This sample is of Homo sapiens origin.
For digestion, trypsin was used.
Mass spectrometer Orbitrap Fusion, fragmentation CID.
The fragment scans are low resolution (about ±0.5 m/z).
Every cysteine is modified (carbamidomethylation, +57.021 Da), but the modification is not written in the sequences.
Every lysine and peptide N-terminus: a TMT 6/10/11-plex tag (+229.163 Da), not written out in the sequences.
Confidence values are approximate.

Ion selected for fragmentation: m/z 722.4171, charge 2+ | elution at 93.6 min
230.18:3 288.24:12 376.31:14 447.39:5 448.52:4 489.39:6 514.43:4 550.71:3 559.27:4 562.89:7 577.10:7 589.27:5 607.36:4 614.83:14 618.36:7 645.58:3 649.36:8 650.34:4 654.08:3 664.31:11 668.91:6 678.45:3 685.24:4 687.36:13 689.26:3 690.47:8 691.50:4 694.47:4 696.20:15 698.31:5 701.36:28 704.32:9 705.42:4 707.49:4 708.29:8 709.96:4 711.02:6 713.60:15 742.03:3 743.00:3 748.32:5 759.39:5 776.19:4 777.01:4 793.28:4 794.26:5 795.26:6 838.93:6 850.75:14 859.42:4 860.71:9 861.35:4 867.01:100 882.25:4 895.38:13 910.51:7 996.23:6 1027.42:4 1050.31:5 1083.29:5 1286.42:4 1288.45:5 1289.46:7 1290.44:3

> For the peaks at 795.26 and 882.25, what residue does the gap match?
The gap is 86.99, which matches serine (S), residue mass 87.03.

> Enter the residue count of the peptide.
It has 9 residues.

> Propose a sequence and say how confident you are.
1. MSTFVSSVK (prob. 0.99)

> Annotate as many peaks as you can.
* 696.20 = b4
* 713.60 = p-H2O++
* 376.31 = y1
* 895.38 = y6
* 649.36 = y4
* 795.26 = b5
* 748.32 = y5
* 1050.31 = b8-H2O
* 882.25 = b6
* 650.34 = y4 M+1

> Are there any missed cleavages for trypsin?
No missed cleavages.

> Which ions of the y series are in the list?
y1, y4, y5 and y6.

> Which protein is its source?
VWFA and cache domain-containing protein 1 (CACHD1, Q5VU97), residues 297 to 305.